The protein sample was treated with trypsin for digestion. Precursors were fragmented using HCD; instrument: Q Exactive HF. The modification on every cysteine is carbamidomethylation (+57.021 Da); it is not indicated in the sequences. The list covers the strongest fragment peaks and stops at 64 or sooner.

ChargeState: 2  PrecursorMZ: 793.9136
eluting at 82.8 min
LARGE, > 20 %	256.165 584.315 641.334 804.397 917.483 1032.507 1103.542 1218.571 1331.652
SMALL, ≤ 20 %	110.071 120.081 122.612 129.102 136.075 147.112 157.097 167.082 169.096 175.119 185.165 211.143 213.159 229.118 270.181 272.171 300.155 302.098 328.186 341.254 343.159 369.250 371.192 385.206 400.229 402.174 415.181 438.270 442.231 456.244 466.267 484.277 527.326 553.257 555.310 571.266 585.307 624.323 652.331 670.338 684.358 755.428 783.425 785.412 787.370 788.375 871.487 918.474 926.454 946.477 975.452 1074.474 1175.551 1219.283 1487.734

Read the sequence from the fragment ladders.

Converting the precursor at m/z 793.9136 (2+) to neutral mass gives 1585.813 Da.

y-ion ladder, read starting at the C-terminus, from H2O plus a proton (19.018):
y1 175.119: +156.101 = R
y2 272.171: +97.052 = P
y3 400.229: +128.058 = Q
y5 584.315: +184.086 = maybe P + S; order not shown
y6 641.334: +57.019 = G
y7 804.397: +163.063 = Y
y8 917.483: +113.086 = L/I
y9 1032.507: +115.024 = D
y10 1103.542: +71.035 = A
y11 1218.571: +115.029 = D
y12 1331.652: +113.081 = L/I
y(n) 1487.734: +156.082 = maybe R, or G + V; order not shown
Step from the last y ion to MH+: 99.09 = V

Take a proton (1.007) as the start and read the b series from the N-terminus:
b(n) 157.097: +156.090 = maybe R, or G + V; order not shown
b(n) 256.165: +99.068 = V
b(n) 369.250: +113.085 = L/I
b(n) 484.277: +115.027 = D
b(n) 555.310: +71.033 = A
b(n) 670.338: +115.028 = D
b(n) 783.425: +113.087 = L/I
b(n) 946.477: +163.052 = Y

From b 157.097, y 1487.734 and the neutral mass: 57.00 = G

These steps get as far as VGVLDADLYG<gap 184.086>QPR, leaving the gaps open. Read L as L or I.

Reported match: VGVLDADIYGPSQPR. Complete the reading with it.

184.086 = PS (calculated 184.085)
Its calculated mass is 1585.810 Da, and the precursor gives 1585.813.

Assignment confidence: very strong
Marked peaks:
* 129.10 = a2
* 136.08 = immonium Y
* 157.10 = b2
* 175.12 = y1
* 185.17 = internal-VL-CO
* 213.16 = internal-VL
* 229.12 = internal-LD
* 256.17 = b3
* 270.18 = internal-GVL
* 272.17 = y2
* 300.16 = internal-LDA
* 302.10 = internal-DAD
* 328.19 = internal-VLD
* 341.25 = a4
* 369.25 = b4
* 385.21 = internal-GVLD
* 400.23 = y3
* 415.18 = internal-LDAD
* 466.27 = b5-H2O
* 484.28 = b5
* 555.31 = b6
* 584.32 = y5
* 641.33 = y6
* 652.33 = b7-H2O
* 670.34 = b7
* 755.43 = a8
* 783.43 = b8
* 787.37 = y7-NH3
* 804.40 = y7
* 917.48 = y8
* 946.48 = b9
* 1032.51 = y9
* 1103.54 = y10
* 1218.57 = y11
* 1331.65 = y12
* 1487.73 = y14